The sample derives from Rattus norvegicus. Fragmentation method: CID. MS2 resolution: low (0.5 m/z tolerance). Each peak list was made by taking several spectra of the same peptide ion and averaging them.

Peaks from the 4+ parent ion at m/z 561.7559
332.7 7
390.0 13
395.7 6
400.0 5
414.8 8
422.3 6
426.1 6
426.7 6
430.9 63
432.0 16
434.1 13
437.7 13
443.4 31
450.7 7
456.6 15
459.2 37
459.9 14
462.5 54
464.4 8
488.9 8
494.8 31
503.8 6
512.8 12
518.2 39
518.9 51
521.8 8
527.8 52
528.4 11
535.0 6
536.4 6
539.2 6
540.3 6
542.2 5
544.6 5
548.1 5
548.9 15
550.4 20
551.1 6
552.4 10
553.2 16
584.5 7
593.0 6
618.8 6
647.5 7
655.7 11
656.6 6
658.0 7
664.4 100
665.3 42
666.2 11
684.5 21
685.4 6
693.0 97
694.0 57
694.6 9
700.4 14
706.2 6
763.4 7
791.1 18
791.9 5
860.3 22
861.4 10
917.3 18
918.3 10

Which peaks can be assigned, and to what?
{"y4": 550.4, "y6 +VN": 763.4, "y7 +P": 860.3, "y7++": 430.9, "y8 +G": 917.3, "b11++": 584.5, "b12+++ +C[Carbamidomethyl]": 443.4, "b13++ +G": 693.0, "b13+++": 462.5, "b14+++ +P": 494.8, "b15++ +V": 791.1, "b15+++": 527.8, "b5-H2O": 540.3, "y3 or b11+++": 390.0, "y8++ or b8++": 459.2, "y5 or b12++": 664.4, "y7 M+1": 861.4, "y8 M+1": 918.3}

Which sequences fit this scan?
KKGDEDDKGPPC[Carbamidomethyl]GPVNC[Carbamidomethyl]NEK
P(correct): 99%
Other candidates: none found

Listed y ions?
y4, y6, y7 and y8.

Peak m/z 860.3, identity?
The signal at m/z 860.3 corresponds to y7, namely the last 7 residues (PVNCNEK), charge 1+.